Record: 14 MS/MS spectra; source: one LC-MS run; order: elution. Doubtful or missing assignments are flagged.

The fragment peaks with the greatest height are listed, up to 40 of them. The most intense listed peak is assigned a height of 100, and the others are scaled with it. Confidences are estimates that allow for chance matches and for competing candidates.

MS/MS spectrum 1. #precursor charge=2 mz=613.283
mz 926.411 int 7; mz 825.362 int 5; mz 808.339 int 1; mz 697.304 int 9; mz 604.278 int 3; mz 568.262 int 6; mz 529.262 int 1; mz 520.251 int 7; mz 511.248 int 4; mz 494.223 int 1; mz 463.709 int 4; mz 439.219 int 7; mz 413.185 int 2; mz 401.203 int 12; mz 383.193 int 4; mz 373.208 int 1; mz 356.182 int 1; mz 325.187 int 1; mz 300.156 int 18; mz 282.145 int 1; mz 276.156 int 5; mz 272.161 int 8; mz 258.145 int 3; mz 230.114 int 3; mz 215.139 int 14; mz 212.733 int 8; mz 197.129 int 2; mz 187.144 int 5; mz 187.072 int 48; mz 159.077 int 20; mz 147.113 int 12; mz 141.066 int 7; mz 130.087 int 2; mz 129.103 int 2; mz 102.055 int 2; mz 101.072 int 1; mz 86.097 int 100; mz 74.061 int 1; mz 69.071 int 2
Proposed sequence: GEITQEEYEK 0.99
Modified residues: none
Matched intensity: 94%
Fragment ions: 74.06 -> imm. T | 86.10 -> imm. L/I | 101.07 -> imm. Q | 102.06 -> imm. E | 129.10 -> y1-H2O | 130.09 -> y1-NH3 | 147.11 -> y1 | 159.08 -> a2 | 187.07 -> b2 | 187.14 -> internal-IT-CO | 197.13 -> internal-IT-H2O | 215.14 -> internal-IT | 230.11 -> internal-TQ | 258.15 -> y2-H2O | 272.16 -> a3 | 276.16 -> y2 | 282.15 -> b3-H2O | 300.16 -> b3 | 373.21 -> a4 | 383.19 -> b4-H2O | 401.20 -> b4 | 413.19 -> y6²⁺ | 439.22 -> y3 | 463.71 -> y7²⁺ | 511.25 -> b5-H2O | 520.25 -> y8²⁺ | 529.26 -> b5 | 568.26 -> y4 | 604.28 -> p-H2O²⁺ | 697.30 -> y5 | 808.34 -> y6-NH3 | 825.36 -> y6 | 926.41 -> y7

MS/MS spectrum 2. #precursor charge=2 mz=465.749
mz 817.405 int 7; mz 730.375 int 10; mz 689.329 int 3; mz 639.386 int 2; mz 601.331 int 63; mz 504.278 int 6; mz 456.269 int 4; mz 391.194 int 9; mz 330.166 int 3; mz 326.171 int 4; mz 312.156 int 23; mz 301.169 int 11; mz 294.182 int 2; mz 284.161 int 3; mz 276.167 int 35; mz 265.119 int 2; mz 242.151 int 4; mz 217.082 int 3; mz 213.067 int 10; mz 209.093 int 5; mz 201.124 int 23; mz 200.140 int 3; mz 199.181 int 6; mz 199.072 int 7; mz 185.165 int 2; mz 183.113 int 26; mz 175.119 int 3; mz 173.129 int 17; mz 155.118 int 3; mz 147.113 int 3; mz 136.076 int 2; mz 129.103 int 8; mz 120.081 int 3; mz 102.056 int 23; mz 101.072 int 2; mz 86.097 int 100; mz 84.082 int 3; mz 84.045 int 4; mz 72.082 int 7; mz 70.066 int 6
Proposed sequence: LSEPLDTR 0.99
Modified residues: none
Matched intensity: 83%
Fragment ions: 70.07 -> imm. P | 84.05 -> imm. E-H2O | 86.10 -> imm. L/I | 102.06 -> imm. E | 173.13 -> a2 | 175.12 -> y1 | 183.11 -> b2-H2O | 199.07 -> internal-SE-H2O | 201.12 -> b2 | 217.08 -> internal-SE | 276.17 -> y2 | 301.17 -> y5²⁺ | 312.16 -> b3-H2O | 326.17 -> internal-PLD | 330.17 -> b3 | 391.19 -> y3 | 504.28 -> y4 | 601.33 -> y5 | 730.38 -> y6 | 817.41 -> y7

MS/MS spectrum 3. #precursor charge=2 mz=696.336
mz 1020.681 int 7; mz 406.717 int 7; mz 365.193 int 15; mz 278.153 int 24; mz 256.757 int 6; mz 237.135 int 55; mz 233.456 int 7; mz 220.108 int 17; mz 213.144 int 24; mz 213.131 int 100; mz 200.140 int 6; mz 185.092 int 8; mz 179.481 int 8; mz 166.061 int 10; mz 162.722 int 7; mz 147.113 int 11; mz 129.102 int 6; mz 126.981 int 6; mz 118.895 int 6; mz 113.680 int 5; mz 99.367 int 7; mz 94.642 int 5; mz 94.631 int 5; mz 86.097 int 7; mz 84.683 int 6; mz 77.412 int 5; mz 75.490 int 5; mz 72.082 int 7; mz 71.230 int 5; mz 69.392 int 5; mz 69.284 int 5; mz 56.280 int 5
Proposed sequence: VHQYQTELDMK 0.90
Modified residues: none
Matched intensity: 31%
Fragment ions: 72.08 -> imm. V | 86.10 -> imm. L/I | 129.10 -> y1-H2O | 147.11 -> y1 | 237.14 -> b2 | 278.15 -> y2 | 365.19 -> b3

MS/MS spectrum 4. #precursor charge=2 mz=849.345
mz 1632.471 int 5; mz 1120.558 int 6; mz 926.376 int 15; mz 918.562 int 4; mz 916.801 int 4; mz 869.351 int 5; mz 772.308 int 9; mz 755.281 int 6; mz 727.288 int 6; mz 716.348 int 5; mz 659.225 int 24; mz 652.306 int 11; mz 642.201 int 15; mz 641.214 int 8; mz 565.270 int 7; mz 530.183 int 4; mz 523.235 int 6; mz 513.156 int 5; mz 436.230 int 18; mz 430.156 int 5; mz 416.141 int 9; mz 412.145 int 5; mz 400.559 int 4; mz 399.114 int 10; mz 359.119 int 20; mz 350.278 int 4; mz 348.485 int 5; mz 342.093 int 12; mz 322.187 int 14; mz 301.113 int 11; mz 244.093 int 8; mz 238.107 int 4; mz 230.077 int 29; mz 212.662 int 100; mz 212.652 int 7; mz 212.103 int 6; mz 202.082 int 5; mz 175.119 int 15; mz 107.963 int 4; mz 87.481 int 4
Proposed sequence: DNEGNEIGGC(cam)SENFR 0.99
Modified residues: carbamidomethylation on C10
Matched intensity: 60%
Fragment ions: 175.12 -> y1 | 202.08 -> a2 | 230.08 -> b2 | 244.09 -> internal-NE | 301.11 -> internal-NEG | 322.19 -> y2 | 342.09 -> b3-NH3 | 359.12 -> b3 | 399.11 -> b4-NH3 | 416.14 -> b4 | 430.16 -> internal-EGNE | 436.23 -> y3 | 513.16 -> b5-NH3 | 530.18 -> b5 | 565.27 -> y4 | 641.21 -> b6-H2O | 642.20 -> b6-NH3 | 652.31 -> y5 | 659.23 -> b6 | 755.28 -> b7-NH3 | 772.31 -> b7 | 869.35 -> y7 | 926.38 -> y8

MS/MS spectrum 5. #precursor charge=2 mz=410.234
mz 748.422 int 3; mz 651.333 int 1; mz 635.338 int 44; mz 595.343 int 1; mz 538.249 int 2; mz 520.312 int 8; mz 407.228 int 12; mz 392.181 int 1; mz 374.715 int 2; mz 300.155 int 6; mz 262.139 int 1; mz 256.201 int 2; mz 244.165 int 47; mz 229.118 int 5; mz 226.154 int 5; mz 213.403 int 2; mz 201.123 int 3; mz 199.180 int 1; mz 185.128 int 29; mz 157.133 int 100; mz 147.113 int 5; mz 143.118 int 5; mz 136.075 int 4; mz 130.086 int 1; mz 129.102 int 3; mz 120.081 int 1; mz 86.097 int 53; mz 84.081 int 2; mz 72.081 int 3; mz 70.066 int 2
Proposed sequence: ALDIYPK 0.99
Modified residues: none
Matched intensity: 94%
Fragment ions: 70.07 -> imm. P | 84.08 -> imm. K-NH3 | 86.10 -> imm. L/I | 129.10 -> y1-H2O | 130.09 -> y1-NH3 | 136.08 -> imm. Y | 147.11 -> y1 | 157.13 -> a2 | 185.13 -> b2 | 201.12 -> internal-LD-CO | 226.15 -> y2-H2O | 229.12 -> internal-LD | 244.17 -> y2 | 300.16 -> b3 | 374.72 -> y6²⁺ | 392.18 -> internal-DIY | 407.23 -> y3 | 520.31 -> y4 | 635.34 -> y5 | 748.42 -> y6

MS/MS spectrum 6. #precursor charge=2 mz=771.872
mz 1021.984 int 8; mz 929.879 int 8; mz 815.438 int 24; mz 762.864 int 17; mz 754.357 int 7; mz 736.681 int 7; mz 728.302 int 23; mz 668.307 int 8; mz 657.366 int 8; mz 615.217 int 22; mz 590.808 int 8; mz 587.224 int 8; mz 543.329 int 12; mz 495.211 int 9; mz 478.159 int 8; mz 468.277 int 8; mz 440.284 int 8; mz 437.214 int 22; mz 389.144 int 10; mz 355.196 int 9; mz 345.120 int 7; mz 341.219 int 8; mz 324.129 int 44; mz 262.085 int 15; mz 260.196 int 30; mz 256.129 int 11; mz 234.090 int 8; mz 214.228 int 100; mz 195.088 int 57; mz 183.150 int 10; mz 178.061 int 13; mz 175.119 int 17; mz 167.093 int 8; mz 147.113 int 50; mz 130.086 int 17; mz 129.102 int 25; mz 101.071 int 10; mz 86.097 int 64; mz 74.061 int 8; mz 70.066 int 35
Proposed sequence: C(cam)TTDHISAGGPWLK 0.99
Modified residues: carbamidomethylation on C1
Matched intensity: 50%
Fragment ions: 70.07 -> imm. P | 74.06 -> imm. T | 86.10 -> imm. L/I | 129.10 -> y1-H2O | 130.09 -> y1-NH3 | 147.11 -> y1 | 234.09 -> a2 | 260.20 -> y2 | 262.09 -> b2 | 345.12 -> b3-H2O | 478.16 -> b4 | 543.33 -> y4 | 587.22 -> a5 | 590.81 -> y11²⁺ | 615.22 -> b5 | 657.37 -> y6 | 728.30 -> b6 | 762.86 -> p-H2O²⁺ | 815.44 -> y8

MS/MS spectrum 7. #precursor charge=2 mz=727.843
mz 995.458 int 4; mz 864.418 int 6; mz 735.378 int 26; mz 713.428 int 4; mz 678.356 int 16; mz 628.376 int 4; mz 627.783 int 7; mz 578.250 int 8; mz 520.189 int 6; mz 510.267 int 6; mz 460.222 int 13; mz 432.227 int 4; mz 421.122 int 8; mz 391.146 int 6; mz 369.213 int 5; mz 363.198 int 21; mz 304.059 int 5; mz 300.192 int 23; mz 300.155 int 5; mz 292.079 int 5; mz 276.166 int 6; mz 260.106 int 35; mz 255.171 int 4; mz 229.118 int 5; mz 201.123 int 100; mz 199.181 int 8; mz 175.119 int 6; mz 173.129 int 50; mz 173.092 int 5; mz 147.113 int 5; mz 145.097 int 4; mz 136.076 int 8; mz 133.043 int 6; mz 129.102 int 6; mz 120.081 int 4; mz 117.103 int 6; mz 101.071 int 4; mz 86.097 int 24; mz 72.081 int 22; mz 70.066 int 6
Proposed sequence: TVVC(cam)MEGPAFSTR 0.99
Modified residues: carbamidomethylation on C4
Matched intensity: 79%
Fragment ions: 70.07 -> imm. P | 72.08 -> imm. V | 120.08 -> imm. F | 133.04 -> imm. C(cam) | 173.13 -> a2 | 175.12 -> y1 | 201.12 -> b2 | 260.11 -> internal-VC(cam) | 276.17 -> y2 | 292.08 -> internal-C(cam)M | 300.19 -> b3 | 363.20 -> y3 | 391.15 -> internal-VC(cam)M | 421.12 -> internal-C(cam)ME | 432.23 -> a4 | 460.22 -> b4 | 510.27 -> y4 | 520.19 -> internal-VC(cam)ME | 578.25 -> y10²⁺ | 627.78 -> y11²⁺ | 678.36 -> y6 | 735.38 -> y7 | 864.42 -> y8 | 995.46 -> y9

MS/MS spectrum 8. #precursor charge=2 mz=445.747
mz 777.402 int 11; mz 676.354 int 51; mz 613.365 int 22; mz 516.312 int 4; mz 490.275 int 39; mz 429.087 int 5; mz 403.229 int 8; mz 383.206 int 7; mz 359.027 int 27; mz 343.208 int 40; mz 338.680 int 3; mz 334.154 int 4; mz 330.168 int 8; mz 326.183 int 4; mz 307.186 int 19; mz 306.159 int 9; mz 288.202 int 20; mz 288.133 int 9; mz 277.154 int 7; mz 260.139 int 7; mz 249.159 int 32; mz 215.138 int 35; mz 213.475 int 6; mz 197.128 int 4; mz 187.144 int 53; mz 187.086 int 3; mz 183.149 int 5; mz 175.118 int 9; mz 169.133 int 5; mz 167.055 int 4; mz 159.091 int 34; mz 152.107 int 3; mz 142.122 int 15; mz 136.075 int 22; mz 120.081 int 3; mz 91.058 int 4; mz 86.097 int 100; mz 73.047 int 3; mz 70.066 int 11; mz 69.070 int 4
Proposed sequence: ITWFPAR 0.99
Modified residues: none
Matched intensity: 67%
Fragment ions: 70.07 -> imm. P | 86.10 -> imm. L/I | 120.08 -> imm. F | 159.09 -> imm. W | 175.12 -> y1 | 187.14 -> a2 | 197.13 -> b2-H2O | 215.14 -> b2 | 260.14 -> internal-TW-CO | 288.13 -> internal-TW | 306.16 -> internal-WF-CO | 326.18 -> y3-NH3 | 330.17 -> y5-NH3²⁺ | 334.15 -> internal-WF | 338.68 -> y5²⁺ | 343.21 -> y3 | 383.21 -> b3-H2O | 490.28 -> y4 | 676.35 -> y5 | 777.40 -> y6

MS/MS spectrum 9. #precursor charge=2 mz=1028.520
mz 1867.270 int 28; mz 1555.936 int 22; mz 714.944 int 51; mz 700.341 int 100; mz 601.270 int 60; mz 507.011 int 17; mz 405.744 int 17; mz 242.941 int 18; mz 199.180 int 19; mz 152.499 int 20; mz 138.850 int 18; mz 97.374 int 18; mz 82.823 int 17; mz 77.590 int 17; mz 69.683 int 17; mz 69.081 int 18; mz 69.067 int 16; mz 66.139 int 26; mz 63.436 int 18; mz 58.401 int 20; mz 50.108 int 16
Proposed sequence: VNSYHVPLNNEALEAMVR 0.30; alternatively VNSYHVPINNEALEAMVR 0.30
Fragment ions under the best match: 601.27 -> b5 | 700.34 -> b6

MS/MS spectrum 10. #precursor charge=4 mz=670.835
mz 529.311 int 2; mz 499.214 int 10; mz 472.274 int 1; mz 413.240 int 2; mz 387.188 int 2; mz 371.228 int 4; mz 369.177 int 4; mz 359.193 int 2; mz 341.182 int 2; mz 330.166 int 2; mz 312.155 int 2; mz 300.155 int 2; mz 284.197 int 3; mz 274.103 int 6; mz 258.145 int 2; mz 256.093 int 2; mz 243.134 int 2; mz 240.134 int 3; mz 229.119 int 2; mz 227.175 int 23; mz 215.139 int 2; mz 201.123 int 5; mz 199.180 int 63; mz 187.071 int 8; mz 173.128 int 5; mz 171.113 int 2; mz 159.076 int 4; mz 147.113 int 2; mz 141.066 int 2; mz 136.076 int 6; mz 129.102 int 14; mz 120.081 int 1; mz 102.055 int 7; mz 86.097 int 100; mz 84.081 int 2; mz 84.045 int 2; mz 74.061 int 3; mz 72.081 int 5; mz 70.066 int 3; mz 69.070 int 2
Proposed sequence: IIGESLEELDTIEKIPGDEGEEHK 0.60
Fragment ions: 70.07 -> imm. P | 74.06 -> y1²⁺ | 84.05 -> imm. E-H2O | 84.08 -> imm. K-NH3 | 86.10 -> imm. L/I | 102.06 -> imm. E | 129.10 -> y1-H2O | 147.11 -> y1 | 159.08 -> internal-GE-CO | 171.11 -> internal-IG | 173.13 -> internal-SL-CO | 187.07 -> internal-GE | 199.18 -> a2 | 201.12 -> internal-SL | 215.14 -> internal-TI | 227.18 -> b2 | 229.12 -> internal-LD | 240.13 -> internal-EK-H2O | 243.13 -> internal-LE | 256.09 -> internal-GES-H2O | 258.15 -> internal-EK | 274.10 -> internal-GES | 284.20 -> b3 | 300.16 -> internal-IGE | 312.16 -> internal-ESL-H2O | 330.17 -> internal-ESL | 371.23 -> internal-IEK | 387.19 -> internal-IGES | 413.24 -> b4 | 472.27 -> internal-TIEK | 499.21 -> y9²⁺

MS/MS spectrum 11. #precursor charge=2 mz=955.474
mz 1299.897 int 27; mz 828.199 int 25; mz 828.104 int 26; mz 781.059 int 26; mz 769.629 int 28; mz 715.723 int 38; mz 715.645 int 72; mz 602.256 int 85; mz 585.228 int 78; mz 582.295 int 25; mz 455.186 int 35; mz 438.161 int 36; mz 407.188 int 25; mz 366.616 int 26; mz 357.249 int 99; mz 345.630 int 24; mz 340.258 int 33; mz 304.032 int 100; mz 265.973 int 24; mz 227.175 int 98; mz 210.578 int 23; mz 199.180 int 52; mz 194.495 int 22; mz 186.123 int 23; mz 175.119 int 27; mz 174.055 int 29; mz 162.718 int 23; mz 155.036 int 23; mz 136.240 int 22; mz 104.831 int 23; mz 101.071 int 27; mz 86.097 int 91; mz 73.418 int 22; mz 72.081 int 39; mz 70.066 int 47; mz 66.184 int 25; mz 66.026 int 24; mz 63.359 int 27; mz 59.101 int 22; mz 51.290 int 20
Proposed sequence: NDGPAFPASDPFSHIPLK 0.60
Fragment ions: 70.07 -> imm. P | 86.10 -> imm. L/I | 357.25 -> y3 | 438.16 -> b5-NH3 | 455.19 -> b5 | 585.23 -> b6-NH3 | 602.26 -> b6

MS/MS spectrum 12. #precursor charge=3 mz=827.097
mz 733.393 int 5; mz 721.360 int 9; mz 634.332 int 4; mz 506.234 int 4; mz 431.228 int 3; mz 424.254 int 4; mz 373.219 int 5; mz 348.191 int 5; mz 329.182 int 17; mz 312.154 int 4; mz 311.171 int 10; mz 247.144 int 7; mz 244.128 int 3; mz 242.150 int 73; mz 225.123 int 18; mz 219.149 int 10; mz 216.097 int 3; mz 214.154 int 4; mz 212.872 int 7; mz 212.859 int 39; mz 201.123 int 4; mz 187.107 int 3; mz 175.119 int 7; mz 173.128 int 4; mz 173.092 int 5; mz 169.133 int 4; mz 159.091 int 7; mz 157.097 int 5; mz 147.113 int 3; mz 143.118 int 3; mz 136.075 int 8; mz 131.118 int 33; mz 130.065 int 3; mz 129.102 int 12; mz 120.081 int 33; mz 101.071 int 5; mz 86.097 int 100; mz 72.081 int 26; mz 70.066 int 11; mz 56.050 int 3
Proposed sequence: LQSLGSLPAHAEPAWTVSFNPTR 0.90
Modified residues: none
Matched intensity: 69%
Fragment ions: 70.07 -> imm. P | 72.08 -> imm. V | 86.10 -> imm. L/I | 101.07 -> imm. Q | 120.08 -> imm. F | 159.09 -> imm. W | 173.13 -> internal-SL-CO | 175.12 -> y1 | 187.11 -> internal-VS | 201.12 -> internal-SL | 214.15 -> a2 | 216.10 -> internal-QS | 225.12 -> b2-NH3 | 242.15 -> b2 | 311.17 -> b3-H2O | 312.15 -> b3-NH3 | 329.18 -> b3 | 373.22 -> y3 | 424.25 -> b4-H2O | 506.23 -> internal-PAHAE | 634.33 -> y5 | 721.36 -> y6

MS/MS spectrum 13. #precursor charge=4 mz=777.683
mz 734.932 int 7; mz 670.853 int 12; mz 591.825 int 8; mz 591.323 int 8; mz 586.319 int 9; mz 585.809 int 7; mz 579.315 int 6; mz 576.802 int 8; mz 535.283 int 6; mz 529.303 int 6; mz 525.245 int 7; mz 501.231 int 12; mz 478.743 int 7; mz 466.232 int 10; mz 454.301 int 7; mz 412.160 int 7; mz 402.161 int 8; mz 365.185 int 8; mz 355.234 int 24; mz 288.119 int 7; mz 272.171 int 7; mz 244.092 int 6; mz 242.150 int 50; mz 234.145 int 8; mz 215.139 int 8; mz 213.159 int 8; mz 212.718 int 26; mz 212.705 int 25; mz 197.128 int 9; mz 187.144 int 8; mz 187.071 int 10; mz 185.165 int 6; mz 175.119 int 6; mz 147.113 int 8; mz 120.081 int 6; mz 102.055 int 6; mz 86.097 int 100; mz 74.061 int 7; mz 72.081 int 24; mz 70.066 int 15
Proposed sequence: ERITAAGGEALTLDQLALRAPTGSNTVLLR 0.60
Fragment ions: 70.07 -> imm. P | 72.08 -> imm. V | 74.06 -> imm. T | 86.10 -> imm. L/I | 102.06 -> a1 | 175.12 -> y1 | 244.09 -> internal-GGE | 478.74 -> b10²⁺ | 529.30 -> y10²⁺ | 535.28 -> b11²⁺ | 576.80 -> b12-H2O²⁺ | 585.81 -> b12²⁺ | 734.93 -> y14²⁺

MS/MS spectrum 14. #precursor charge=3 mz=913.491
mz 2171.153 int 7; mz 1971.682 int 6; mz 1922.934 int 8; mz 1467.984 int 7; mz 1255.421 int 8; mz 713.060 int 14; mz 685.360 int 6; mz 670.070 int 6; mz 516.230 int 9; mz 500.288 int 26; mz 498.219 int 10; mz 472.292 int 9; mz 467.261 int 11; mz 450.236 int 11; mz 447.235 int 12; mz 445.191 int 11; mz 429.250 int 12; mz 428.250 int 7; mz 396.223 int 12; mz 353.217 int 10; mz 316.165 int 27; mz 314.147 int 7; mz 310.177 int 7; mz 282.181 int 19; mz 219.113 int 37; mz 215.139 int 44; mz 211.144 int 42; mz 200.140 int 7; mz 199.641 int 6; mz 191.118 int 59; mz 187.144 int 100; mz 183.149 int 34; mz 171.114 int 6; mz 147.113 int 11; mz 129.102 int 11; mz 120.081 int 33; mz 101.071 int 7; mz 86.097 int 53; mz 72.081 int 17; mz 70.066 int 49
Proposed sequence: AFPLANAQLTNQILDLIQQAQHYK 0.90
Modified residues: none
Matched intensity: 81%
Fragment ions: 70.07 -> imm. P | 86.10 -> imm. L/I | 101.07 -> imm. Q | 120.08 -> imm. F | 129.10 -> y1-H2O | 147.11 -> y1 | 183.15 -> internal-PL-CO | 187.14 -> internal-LT-CO | 191.12 -> a2 | 211.14 -> internal-PL | 215.14 -> internal-LT | 219.11 -> b2 | 282.18 -> internal-PLA | 310.18 -> y2 | 314.15 -> internal-NAQ | 316.17 -> b3 | 396.22 -> internal-PLAN | 429.25 -> b4 | 447.24 -> y3 | 467.26 -> internal-PLANA | 472.29 -> a5 | 500.29 -> b5 | 685.36 -> b7

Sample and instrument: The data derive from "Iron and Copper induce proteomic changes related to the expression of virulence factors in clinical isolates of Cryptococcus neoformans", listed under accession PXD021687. The biological source of the sample is Cryptococcus neoformans VNI. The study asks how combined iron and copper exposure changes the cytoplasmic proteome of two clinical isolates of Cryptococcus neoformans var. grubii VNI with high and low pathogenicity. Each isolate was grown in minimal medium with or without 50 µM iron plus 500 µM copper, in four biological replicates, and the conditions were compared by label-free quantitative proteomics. Cells were broken by bead beating in lysis buffer and the cytoplasmic extract was cleaned on a concentrator gel. Proteins were reduced, alkylated and digested in-gel with trypsin. Label-free nanoLC-MS/MS was run on an EASY-nLC1000 with a Q Exactive HF. Sample conditions: strain: clinical isolate 2807 (VNI); material: cytoplasmic protein extract of yeast cells; medium: minimal medium. Cleaved with trypsin. MS used: Q Exactive HF.